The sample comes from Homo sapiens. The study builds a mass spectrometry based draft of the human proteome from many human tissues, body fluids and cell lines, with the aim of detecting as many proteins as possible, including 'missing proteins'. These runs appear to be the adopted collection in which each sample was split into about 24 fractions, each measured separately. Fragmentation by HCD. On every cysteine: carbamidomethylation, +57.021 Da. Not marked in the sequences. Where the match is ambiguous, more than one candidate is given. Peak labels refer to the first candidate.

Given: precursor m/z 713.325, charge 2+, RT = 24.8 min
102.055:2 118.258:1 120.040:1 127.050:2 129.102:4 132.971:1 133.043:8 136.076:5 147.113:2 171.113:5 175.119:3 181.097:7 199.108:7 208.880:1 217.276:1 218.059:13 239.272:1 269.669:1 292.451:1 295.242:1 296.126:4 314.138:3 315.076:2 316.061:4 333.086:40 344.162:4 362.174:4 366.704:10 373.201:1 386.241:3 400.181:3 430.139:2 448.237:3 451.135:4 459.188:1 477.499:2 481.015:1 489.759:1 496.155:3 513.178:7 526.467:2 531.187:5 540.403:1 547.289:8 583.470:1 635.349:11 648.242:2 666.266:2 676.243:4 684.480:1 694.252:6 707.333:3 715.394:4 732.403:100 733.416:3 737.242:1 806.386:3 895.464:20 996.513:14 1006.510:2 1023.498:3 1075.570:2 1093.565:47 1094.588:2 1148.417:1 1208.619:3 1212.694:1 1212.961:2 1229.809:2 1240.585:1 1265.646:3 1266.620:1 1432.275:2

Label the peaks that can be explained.
y1: 175.119
y5: 635.349
y6: 732.403
y6++: 366.704
y7: 895.464
y7++: 448.237
y8: 996.513
y9: 1093.565
y9++: 547.289
b2: 218.059
b3: 333.086
b4: 430.139
b5: 531.187
b6: 694.252
y8-H2O++: 489.759
b3-H2O: 315.076
b5-H2O: 513.178
b6-H2O: 676.243
a1: 133.043
internal-PT-CO: 171.113
internal-PT-H2O: 181.097
internal-PT: 199.108
imm. Y: 136.076

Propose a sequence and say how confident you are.
* CGDPTYPPYVTR	99%

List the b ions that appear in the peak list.
b2, b3, b4, b5 and b6.

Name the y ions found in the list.
y1, y5, y6, y7, y8 and y9.

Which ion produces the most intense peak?
Peak m/z 732.403 -> y6: the last 6 residues (PPYVTR), charge 1+.

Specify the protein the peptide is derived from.
Chymotrypsin-like elastase family member 2A (CELA2A, P08217), residues 17 to 28.